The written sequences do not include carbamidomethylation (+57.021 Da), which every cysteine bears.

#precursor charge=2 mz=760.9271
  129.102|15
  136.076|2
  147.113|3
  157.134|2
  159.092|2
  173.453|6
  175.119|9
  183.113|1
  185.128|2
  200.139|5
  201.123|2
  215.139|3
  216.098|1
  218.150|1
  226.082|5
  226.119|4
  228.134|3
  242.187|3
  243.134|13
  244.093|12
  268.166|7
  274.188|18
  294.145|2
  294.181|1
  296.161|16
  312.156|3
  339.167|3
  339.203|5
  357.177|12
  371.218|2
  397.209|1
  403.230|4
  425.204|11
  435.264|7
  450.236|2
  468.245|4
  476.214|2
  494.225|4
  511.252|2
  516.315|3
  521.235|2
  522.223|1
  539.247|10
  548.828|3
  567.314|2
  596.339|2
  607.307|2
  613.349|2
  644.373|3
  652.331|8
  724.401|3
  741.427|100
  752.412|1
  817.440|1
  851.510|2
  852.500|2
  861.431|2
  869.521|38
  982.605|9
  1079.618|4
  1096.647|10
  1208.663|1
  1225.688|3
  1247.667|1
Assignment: [Gln->pyro-Glu]-QALENIKPQIEVR - secure, 99%
Precursor error: +2.5 ppm
Matched intensity: 87%
Bond coverage: 10 of 12
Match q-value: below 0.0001
From protein: Small ribosomal subunit protein uS7 (rpsG, Q8RIM0)
Location: 64-76
Species: Fusobacterium nucleatum
Observed mass: 1519.840 Da
Residues the ladder does not order: Q1-L3
Annotation: internal AL-CO at 157.134 | y1 at 175.119 | internal AL at 185.128 | internal NI-CO at 200.139 | internal LE-CO at 215.139 | internal EN-CO at 216.098 | internal EN-H2O at 226.082 | internal PQ at 226.119 | internal NI at 228.134 | internal IK at 242.187 | internal LE at 243.134 | internal EN at 244.093 | a3 at 268.166 | y2 at 274.188 | b3 at 296.161 | internal LEN-H2O at 339.167 | internal PQI at 339.203 | internal LEN at 357.177 | y6++ at 371.218 | a4 at 397.209 | y3 at 403.230 | b4 at 425.204 | y7++ at 435.264 | internal PQIE at 468.245 | a5 at 511.252 | y4 at 516.315 | b5-H2O at 521.235 | b5-NH3 at 522.223 | b5 at 539.247 | y9++ at 548.828 | internal PQIEV at 567.314 | y10++ at 613.349 | y5 at 644.373 | b6 at 652.331 | y6-NH3 at 724.401 | y6 at 741.427 | prec-NH3++ at 752.412 | y7-H2O at 851.510 | y7-NH3 at 852.500 | y7 at 869.521 | y8 at 982.605 | y9-NH3 at 1079.618 | y9 at 1096.647 | y10-NH3 at 1208.663 | y10 at 1225.688 | b11 at 1247.667

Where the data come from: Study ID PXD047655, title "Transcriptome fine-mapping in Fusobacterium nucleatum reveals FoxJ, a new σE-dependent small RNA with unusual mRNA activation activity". Taxonomy: Fusobacterium nucleatum subsp. nucleatum ATCC 23726. Sample conditions: strain: ATCC 23726; material: cells; genome: NZ_CP028109.1. Cleaved with trypsin. Spectra were acquired by HCD fragmentation; the instrument was Orbitrap Fusion.